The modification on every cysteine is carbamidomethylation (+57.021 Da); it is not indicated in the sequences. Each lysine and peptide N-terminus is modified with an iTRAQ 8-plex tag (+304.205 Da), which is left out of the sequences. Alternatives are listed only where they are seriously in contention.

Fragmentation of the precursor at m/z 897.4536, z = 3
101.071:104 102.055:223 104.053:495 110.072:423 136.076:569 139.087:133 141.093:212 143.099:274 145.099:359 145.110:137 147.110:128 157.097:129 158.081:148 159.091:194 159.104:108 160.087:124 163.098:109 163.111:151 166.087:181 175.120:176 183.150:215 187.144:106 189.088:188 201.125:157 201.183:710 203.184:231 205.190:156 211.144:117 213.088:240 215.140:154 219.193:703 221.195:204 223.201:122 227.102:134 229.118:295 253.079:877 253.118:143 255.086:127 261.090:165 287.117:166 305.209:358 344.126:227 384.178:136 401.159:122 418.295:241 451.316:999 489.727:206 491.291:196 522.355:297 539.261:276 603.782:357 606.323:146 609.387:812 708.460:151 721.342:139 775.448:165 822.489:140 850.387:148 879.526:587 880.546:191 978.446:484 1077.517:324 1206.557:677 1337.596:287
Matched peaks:
m/z 101.071: Imm-Q
m/z 102.055: Imm-E
m/z 104.053: Imm-M
m/z 159.091: Imm-W
m/z 451.316: y1
m/z 491.291: b1
m/z 522.355: y2
m/z 606.323: b2
m/z 609.387: y3
m/z 708.460: y4
m/z 721.342: b3
m/z 822.489: y5
m/z 850.387: b4
m/z 879.526: y6
m/z 978.446: b5
m/z 1077.517: b6
m/z 1206.557: b7
m/z 1337.596: b8
Candidate peptides:
* WDDEQVEMMETIGNVSAK	0.90
Mods: only the fixed ones
Molecular formula: C101[13C]14H184N28[15N]2O39S2
Calculated mass: 2689.3189 Da
Error: +7.5 ppm
Matched intensity: 37%
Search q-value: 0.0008
Taxon: Penaeus vannamei
Neutral mass: 2689.339 Da
Order not shown by the fragments: M9-I12

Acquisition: The origin of the sample is Penaeus vannamei. The sample: material: hepatopancreas; treatment: white spot syndrome virus infection; time: 12 h post infection. Digestion of the proteins employed trypsin. Measured on Q Exactive HF.